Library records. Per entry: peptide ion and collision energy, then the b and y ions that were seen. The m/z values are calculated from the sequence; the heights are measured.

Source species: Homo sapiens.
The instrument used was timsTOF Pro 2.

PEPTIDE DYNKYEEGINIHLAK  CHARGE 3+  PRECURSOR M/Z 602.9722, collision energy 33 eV
mass=468.293;height=1000 = y4
mass=433.266;height=916 = y8²⁺
mass=643.841;height=904 = y11²⁺
mass=695.420;height=819 = y6
mass=707.888;height=735 = y12²⁺
mass=331.234;height=650 = y3
mass=999.405;height=578 = b8
mass=1286.674;height=566 = y11
mass=393.140;height=542 = b3
mass=684.299;height=542 = b5
mass=808.504;height=542 = y7
mass=581.377;height=530 = y5
mass=865.525;height=470 = y8
mass=500.206;height=446 = b8²⁺
mass=279.098;height=313 = b2
mass=1123.611;height=313 = y10
mass=670.312;height=301 = b11²⁺
mass=1226.532;height=289 = b10
mass=994.568;height=277 = y9
mass=846.441;height=253 = y14²⁺
mass=521.235;height=169 = b4
mass=813.341;height=145 = b6
mass=562.309;height=133 = y10²⁺

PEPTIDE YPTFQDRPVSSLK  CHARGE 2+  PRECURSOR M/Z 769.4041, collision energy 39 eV
mass=434.261;height=1000 = y4
mass=261.123;height=676 = b2
mass=1029.569;height=574 = y9
mass=1191.579;height=368 = b10
mass=1374.738;height=368 = y12
mass=630.382;height=162 = y6
mass=1277.685;height=147 = y11

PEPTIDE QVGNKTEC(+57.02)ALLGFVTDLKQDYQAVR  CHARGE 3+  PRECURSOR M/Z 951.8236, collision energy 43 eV
mass=709.858;height=1000 = b13²⁺
mass=879.432;height=854 = y7
mass=1271.641;height=844 = b12
mass=933.510;height=677 = y16²⁺
mass=867.430;height=646 = b16²⁺
mass=1164.089;height=646 = y20²⁺
mass=1336.686;height=635 = y11
mass=876.968;height=583 = y15²⁺
mass=668.846;height=562 = y11²⁺
mass=285.156;height=542 = b3
mass=1228.136;height=542 = y21²⁺
mass=504.267;height=531 = y8²⁺
mass=527.294;height=469 = b5
mass=988.020;height=438 = b18²⁺
mass=551.271;height=427 = b10²⁺
mass=1582.822;height=417 = y13
mass=345.224;height=406 = y3
mass=1049.043;height=385 = y18²⁺
mass=636.346;height=292 = y5
mass=560.809;height=260 = y9²⁺
mass=1113.565;height=250 = y19²⁺
mass=628.341;height=240 = b6
mass=757.384;height=240 = b7
mass=751.373;height=229 = y6
mass=1101.536;height=135 = b10
mass=607.814;height=115 = b11²⁺
mass=1007.527;height=115 = y8
mass=1435.754;height=115 = y12
mass=399.199;height=104 = b4
mass=759.393;height=104 = b14²⁺
mass=1313.668;height=104 = y23²⁺

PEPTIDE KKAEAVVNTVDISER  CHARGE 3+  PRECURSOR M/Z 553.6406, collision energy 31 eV
mass=619.305;height=1000 = y5
mass=504.278;height=450 = y4
mass=391.194;height=401 = y3
mass=718.373;height=337 = y6
mass=819.421;height=297 = y7
mass=1040.610;height=282 = b10
mass=457.277;height=213 = b4
mass=528.314;height=203 = b5
mass=726.451;height=193 = b7
mass=627.382;height=153 = b6
mass=933.464;height=59 = y8